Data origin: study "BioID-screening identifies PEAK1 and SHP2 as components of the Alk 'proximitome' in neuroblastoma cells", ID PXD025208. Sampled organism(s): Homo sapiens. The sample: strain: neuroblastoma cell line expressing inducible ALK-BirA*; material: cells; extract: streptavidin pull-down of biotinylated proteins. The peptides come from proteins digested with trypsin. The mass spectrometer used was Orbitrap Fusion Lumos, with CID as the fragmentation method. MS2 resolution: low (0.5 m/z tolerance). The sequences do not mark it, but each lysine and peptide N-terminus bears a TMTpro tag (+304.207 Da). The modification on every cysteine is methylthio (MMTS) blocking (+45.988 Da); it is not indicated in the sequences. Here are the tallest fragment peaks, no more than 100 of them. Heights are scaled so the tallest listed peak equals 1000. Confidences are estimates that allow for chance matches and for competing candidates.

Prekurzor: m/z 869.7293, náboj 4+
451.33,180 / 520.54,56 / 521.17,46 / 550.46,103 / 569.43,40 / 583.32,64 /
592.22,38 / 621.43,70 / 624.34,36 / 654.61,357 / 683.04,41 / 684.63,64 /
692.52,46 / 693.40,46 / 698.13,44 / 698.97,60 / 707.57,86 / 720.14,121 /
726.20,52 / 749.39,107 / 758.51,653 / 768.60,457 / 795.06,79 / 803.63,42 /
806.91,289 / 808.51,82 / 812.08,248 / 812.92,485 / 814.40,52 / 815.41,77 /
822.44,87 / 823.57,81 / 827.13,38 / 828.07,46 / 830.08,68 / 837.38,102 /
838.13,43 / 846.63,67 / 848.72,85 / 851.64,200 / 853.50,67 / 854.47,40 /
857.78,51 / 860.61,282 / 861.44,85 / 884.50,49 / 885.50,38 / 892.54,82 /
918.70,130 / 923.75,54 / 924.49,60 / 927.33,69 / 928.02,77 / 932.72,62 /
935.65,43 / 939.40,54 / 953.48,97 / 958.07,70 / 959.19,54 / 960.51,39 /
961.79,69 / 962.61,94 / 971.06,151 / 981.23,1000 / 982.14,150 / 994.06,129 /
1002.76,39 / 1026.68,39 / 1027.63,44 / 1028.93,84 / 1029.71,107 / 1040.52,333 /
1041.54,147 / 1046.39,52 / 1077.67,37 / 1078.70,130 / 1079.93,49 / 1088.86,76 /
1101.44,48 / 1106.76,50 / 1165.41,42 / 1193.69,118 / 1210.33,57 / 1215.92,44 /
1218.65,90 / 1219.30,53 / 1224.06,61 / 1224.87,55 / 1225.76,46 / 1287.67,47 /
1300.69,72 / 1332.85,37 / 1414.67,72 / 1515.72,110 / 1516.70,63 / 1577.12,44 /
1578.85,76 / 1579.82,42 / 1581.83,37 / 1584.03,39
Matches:
* SSSLEMTPYNTPQLSPATTPANKK, probability 99%
Elemental formula: C134[13C]21H254N32[15N]6O48S | Calculated mass: 3474.8850 Da | Mass error: +0.9 ppm | Intensity explained: 51% | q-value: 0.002 | From protein: GTPase-activating protein and VPS9 domain-containing protein 1 (GAPVD1, Q14C86) | Species: Homo sapiens
Labelled peaks:
| m/z | ion |
|---|---|
| 981.23 | y13(2+) |
| 758.51 | b11(2+) |
| 812.92 | y17(3+) |
| 768.60 | y9(2+) |
| 654.61 | y13(3+) |
| 1040.52 | b7 |
| 806.91 | b12(2+) |
| 812.08 | y10(2+) |
| 451.33 | y1 |
| 971.06 | b15(2+) or y21(3+) |
| 1041.54 | b7 iso1 |
| 918.70 | b14-H2O(2+) |
| 720.14 | y8(2+) or y15-H2O(3+) |
| 1515.72 | b11 |
| 1218.65 | y17(2+) |
| 1028.93 | y23(3+) |
| 808.51 | b5 |
| 1088.86 | y15(2+) |
| 1300.69 | b9 |
| 1414.67 | b10 |
| 1516.70 | b11 iso1 |
| 932.72 | y12(2+) |
| 939.40 | b6 |